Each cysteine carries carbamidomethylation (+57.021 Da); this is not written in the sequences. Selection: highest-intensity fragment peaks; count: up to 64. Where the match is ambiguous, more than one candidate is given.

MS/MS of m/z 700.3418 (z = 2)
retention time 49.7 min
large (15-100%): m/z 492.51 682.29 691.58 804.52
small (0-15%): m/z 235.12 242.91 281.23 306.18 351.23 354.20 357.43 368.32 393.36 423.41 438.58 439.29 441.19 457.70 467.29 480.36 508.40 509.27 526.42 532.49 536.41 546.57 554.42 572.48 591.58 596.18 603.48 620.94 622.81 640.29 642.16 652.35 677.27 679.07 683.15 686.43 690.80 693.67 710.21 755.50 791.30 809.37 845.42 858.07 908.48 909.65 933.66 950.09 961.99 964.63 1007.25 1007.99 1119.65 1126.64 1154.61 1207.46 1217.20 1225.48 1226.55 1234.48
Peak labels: 281.23 -> b2; 393.36 -> y3; 439.29 -> a3; 467.29 -> b3; 492.51 -> y4; 591.58 -> y5; 596.18 -> b4; 682.29 -> a5; 691.58 -> prec-H2O²⁺; 791.30 -> b6-H2O; 804.52 -> y7; 809.37 -> b6; 908.48 -> b7; 909.65 -> b7+i; 933.66 -> y8; 1007.25 -> b8; 1119.65 -> y9; 1126.64 -> a9; 1154.61 -> b9; 1225.48 -> b10; 1226.55 -> b10+i
Assignment: [Formyl]-HDWENVVVFAR (85%)
PTMs: formylation on the N-terminus | Molecular formula: C64H90N18O18 | Calculated mass: 1398.6680 Da | Precursor neutral mass: 1398.669 Da

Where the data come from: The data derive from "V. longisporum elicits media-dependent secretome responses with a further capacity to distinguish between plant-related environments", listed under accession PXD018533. The sample material stems from Verticillium longisporum. Experimental condition: strain: Vl43; material: culture supernatant (exoproteome); medium: simulated xylem medium; time: 4 days in test medium after 4 days pre-culture. The protease here was trypsin. Acquisition: CID on LTQ Orbitrap Velos. Fragment m/z values are accurate only to about 0.5.